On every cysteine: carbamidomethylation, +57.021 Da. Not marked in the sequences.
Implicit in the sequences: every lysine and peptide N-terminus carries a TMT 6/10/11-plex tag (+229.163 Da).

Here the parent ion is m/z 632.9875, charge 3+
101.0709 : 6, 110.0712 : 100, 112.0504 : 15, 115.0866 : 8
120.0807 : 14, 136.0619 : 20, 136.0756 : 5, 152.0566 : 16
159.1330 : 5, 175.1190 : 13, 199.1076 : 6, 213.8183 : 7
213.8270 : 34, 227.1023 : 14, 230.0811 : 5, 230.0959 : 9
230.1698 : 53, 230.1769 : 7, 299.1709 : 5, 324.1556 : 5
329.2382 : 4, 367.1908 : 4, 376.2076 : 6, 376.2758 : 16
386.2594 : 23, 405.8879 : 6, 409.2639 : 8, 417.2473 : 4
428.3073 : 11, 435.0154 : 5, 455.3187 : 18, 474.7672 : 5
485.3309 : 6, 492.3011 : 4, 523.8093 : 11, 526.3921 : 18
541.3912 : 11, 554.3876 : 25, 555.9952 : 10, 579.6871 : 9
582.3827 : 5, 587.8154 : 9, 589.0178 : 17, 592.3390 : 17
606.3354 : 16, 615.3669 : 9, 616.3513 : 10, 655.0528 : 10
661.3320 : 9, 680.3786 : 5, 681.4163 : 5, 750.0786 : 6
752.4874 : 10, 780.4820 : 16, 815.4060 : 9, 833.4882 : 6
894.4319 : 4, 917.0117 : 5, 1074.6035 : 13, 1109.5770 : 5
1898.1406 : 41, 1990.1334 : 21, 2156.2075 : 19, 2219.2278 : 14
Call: M[Oxidation]FHATVATENEVFR - about even
Measured neutral mass: 1895.941 Da
Annotated peaks: 110.0712 is imm(H); 230.1698 is intact tag; 120.0807 is imm(F); 175.1190 is y1; 815.4060 is b5-H2O; 661.3320 is b3; 324.1556 is y5-NH3(2+); 894.4319 is y7

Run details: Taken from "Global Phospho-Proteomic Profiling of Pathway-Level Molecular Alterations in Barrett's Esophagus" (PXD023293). The sample under study is from Homo sapiens. Sample conditions: material: esophageal biopsy; multiplexed: Barrett's esophagus, paired adjacent normal and non-Barrett's control biopsies. Proteolysis: trypsin. Mass spectrometer: Q Exactive HF-X. Charge deconvolution was applied to those fragments whose charge was readable.